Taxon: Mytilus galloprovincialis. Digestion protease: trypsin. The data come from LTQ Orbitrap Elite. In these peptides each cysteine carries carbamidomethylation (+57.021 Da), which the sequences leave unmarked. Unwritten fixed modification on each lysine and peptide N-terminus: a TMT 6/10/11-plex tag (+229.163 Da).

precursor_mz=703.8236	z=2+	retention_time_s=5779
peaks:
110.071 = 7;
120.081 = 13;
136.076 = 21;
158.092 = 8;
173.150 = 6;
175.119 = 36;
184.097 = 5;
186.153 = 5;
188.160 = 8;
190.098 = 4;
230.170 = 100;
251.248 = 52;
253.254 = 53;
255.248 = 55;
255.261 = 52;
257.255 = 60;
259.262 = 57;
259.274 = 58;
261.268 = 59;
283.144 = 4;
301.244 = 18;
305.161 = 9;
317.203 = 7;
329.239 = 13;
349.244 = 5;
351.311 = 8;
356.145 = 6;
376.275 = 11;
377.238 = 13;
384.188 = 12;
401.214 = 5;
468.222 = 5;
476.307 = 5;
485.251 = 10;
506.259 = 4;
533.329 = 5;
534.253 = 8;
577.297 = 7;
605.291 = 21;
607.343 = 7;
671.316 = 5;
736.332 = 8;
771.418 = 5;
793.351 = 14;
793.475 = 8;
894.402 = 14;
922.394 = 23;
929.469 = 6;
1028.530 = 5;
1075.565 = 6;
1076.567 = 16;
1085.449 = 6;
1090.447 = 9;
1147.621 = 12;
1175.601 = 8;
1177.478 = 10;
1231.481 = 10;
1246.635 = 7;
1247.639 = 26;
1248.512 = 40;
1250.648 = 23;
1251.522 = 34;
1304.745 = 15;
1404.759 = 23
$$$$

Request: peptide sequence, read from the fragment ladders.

The precursor appears at m/z 703.8236 with charge 2+; its neutral mass is 1405.633 Da.

The y series is read from the C-terminus and starts from water plus a proton (19.018):
y1 175.119: +156.101 = R
y3 485.251: +310.132 = possibly F + Y
y ion 671.316: +186.065 = possibly W, or A + D, or E + G
y ion 1090.447: +419.131 = a gap, left open
Whole peptide (MH+) minus the last y ion: 316.19 = S with the terminal +229.16

The b series is read from the N-terminus and starts from a proton (1.007):
b1 317.203: +316.196 = S with the terminal +229.16
b3 534.253: +217.050 = possibly C(+57.02) + G
b4 605.291: +71.038 = A
b5 736.332: +131.041 = M
b6 793.351: +57.019 = G
b7 922.394: +129.043 = E
b8 1085.449: +163.055 = Y
From the last b ion up to MH+ less water: 303.18 = possibly F + R

Joining the ladders at b 1085.449 and y 175.119: 147.08 = F

Partial sequence: S{217.050}AMGEYFR.

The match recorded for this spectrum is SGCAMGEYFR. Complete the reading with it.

217.050 = GC[Carbamidomethyl] (calculated 217.052)
Peptide mass: 1405.632 Da (calculated).

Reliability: secure
Annotation: y1 at 175.12, y3 at 485.25, y5 at 671.32, y9 at 1090.45, b1 at 317.20, b3 at 534.25, b4 at 605.29, b5 at 736.33, b6 at 793.35, b7 at 922.39, b8 at 1085.45, y1-NH3 at 158.09, y2-NH3 at 305.16, y3-NH3 at 468.22, a3 at 506.26, a4 at 577.30, a7 at 894.40, imm(F) at 120.08, imm(Y) at 136.08, cleaved tag at 230.17